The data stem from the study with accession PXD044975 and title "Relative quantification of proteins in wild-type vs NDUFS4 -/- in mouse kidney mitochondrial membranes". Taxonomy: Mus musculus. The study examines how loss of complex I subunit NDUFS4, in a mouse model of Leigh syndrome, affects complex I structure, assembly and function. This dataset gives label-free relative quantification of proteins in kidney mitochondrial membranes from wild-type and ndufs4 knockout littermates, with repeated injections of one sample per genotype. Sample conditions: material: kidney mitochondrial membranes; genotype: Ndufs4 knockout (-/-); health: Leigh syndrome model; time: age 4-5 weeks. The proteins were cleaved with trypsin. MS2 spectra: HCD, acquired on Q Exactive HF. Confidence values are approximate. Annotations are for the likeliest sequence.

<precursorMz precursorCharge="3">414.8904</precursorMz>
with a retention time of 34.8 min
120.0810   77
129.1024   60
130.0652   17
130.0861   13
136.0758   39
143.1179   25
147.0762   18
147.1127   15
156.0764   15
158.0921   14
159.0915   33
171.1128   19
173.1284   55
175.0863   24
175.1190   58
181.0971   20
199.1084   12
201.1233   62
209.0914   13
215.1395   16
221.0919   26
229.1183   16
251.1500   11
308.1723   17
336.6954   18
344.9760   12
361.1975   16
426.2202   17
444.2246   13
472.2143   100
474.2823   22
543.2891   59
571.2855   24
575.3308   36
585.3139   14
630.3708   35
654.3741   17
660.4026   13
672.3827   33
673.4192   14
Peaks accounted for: {"y1 +R": 175.1190, "y2 +W": 361.1975, "y3 +L": 474.2823, "y4 +T": 575.3308, "y5 +P": 672.3827, "y5^2": 336.6954, "b4": 472.2143, "b5 +V": 571.2855, "y1-NH3": 158.0921, "y5-H2O": 654.3741, "a5": 543.2891, "imm(W)": 159.0915}
Proposed peptide: REEGVPTLWR (prob. 99%)
Mods: none | Monoisotopic mass: 1241.6517 Da | Mass error: -1.8 ppm | Intensity explained: 39% | Bond coverage: 6 of 9 | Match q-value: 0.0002 | Species: Mus musculus | Specificity: one end was not made by the enzyme | Residues the ladder does not order: R1-G4